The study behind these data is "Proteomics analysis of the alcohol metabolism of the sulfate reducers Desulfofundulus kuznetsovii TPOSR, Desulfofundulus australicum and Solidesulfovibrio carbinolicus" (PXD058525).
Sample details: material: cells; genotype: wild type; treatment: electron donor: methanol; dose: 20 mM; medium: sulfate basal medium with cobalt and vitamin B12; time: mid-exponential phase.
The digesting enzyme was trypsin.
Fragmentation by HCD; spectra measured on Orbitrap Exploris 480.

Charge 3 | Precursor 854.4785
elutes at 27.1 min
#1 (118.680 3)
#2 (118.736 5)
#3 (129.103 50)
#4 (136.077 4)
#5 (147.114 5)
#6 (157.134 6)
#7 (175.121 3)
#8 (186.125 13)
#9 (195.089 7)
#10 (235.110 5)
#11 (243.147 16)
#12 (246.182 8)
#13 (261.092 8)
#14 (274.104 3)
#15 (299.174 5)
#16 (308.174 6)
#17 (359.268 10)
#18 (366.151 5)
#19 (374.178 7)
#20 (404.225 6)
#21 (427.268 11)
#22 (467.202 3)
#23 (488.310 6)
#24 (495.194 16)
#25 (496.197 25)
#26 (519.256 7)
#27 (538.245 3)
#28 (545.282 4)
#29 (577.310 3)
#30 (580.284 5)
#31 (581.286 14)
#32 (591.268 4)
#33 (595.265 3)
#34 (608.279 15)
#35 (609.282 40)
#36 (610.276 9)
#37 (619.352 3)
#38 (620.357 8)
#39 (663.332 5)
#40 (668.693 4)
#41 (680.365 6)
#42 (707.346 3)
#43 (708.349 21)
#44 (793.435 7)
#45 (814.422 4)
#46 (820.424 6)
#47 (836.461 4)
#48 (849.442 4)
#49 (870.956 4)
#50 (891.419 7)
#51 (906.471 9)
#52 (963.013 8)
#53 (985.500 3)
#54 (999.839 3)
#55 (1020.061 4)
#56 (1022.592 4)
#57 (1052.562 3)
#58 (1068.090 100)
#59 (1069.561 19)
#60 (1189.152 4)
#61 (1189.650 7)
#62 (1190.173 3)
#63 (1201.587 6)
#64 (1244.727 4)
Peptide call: ALGGKPIIATPGIRPLDSVADDQTR (confidence 90%)
Molecular formula: C111H189N33O36
Theoretical neutral mass: 2560.3973 Da
Explained intensity: 33%
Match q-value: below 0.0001
Protein match: Orotidine 5'-phosphate decarboxylase (pyrF, A0A4P6HJK1)
Observed mass: 2560.414 Da
Order not shown by the fragments: A1-L2, P6-I7, P11-D17, S18-D21, Q23-T24
Fragment assignments: y20 2+ = 1068.090, internal GGK = 243.147, b5 = 427.268, y17 2+ = 906.471, y18 2+ = 963.013, y8 = 891.419, y23 2+ iso1 = 1189.650, y4 = 519.256, y15 2+ = 820.424, a2 = 157.134, y3 = 404.225, b4 = 299.174, y16 2+ = 870.956, y23 2+ = 1189.152, y1 = 175.121